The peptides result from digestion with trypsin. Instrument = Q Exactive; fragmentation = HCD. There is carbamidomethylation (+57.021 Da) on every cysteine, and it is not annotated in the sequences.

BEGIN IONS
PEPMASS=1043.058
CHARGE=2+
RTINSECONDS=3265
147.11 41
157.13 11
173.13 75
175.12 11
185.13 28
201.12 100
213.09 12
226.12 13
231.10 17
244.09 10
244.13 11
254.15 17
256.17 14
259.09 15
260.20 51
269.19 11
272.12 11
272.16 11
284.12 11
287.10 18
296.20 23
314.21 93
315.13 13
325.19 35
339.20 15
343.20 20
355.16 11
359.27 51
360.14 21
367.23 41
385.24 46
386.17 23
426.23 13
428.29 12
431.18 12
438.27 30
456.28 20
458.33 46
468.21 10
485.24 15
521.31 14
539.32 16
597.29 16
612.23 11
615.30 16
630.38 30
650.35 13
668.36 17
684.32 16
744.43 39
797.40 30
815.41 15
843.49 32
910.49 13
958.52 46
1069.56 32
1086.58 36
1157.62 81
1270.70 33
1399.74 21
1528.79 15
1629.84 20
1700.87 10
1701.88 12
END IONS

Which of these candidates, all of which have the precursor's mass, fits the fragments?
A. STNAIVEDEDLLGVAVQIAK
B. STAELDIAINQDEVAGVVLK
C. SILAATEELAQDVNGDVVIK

Choose C, SILAATEELAQDVNGDVVIK. b and y ions matched to peaks: 1 for A, 4 for B and 20 for C.

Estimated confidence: 99%
Assignments: [(147.11, "y1"), (260.20, "y2"), (359.27, "y3"), (458.33, "y4"), (630.38, "y6"), (744.43, "y7"), (843.49, "y8"), (958.52, "y9"), (1086.58, "y10"), (1157.62, "y11"), (1270.70, "y12"), (1399.74, "y13"), (1528.79, "y14"), (1629.84, "y15"), (1700.87, "y16"), (201.12, "b2"), (314.21, "b3"), (385.24, "b4"), (456.28, "b5"), (815.41, "b8"), (1069.56, "y10-NH3"), (296.20, "b3-H2O"), (367.23, "b4-H2O"), (438.27, "b5-H2O"), (539.32, "b6-H2O"), (668.36, "b7-H2O"), (797.40, "b8-H2O"), (910.49, "b9-H2O"), (173.13, "a2"), (428.29, "a5"), (157.13, "int. LA-CO"), (185.13, "int. LA"), (213.09, "int. TE-H2O"), (226.12, "int. AAT-H2O"), (231.10, "int. TE"), (244.09, "int. QD"), (244.13, "int. AAT"), (256.17, "int. LAA"), (259.09, "int. EE"), (272.12, "int. GDV"), (287.10, "int. NGD"), (315.13, "int. AQD"), (360.14, "int. TEE"), (386.17, "int. DVNG"), (431.18, "int. ATEE"), (1701.88, "y16 M+1")]